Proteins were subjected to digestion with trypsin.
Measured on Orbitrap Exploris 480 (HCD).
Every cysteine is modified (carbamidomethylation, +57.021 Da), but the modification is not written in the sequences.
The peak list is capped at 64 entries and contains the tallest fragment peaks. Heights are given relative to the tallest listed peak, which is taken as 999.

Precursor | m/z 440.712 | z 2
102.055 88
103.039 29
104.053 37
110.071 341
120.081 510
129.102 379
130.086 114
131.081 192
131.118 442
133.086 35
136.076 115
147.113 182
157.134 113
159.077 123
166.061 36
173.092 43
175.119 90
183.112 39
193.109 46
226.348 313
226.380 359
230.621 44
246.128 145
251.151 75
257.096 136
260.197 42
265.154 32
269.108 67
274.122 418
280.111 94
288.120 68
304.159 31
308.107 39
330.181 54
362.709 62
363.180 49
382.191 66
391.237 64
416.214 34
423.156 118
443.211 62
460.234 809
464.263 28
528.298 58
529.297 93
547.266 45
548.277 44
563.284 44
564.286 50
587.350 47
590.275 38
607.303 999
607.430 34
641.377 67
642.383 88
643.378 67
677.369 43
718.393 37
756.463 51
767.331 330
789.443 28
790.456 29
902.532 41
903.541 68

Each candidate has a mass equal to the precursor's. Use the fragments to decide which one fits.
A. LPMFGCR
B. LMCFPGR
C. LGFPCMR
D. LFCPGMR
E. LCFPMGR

E; LCFPMGR. Matching b and y ions: 2 for A, 2 for B, 2 for C, 5 for D and 8 for E.

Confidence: secure
Annotated peaks: 104.053 [imm M], 120.081 [imm F], 175.119 [y1], 230.621 [y4++], 246.128 [a2], 274.122 [b2], 280.111 [internal CF-CO], 304.159 [y5++], 308.107 [internal CF], 363.180 [y3], 443.211 [y4-NH3], 460.234 [y4], 590.275 [y5-NH3], 607.303 [y5], 767.331 [y6]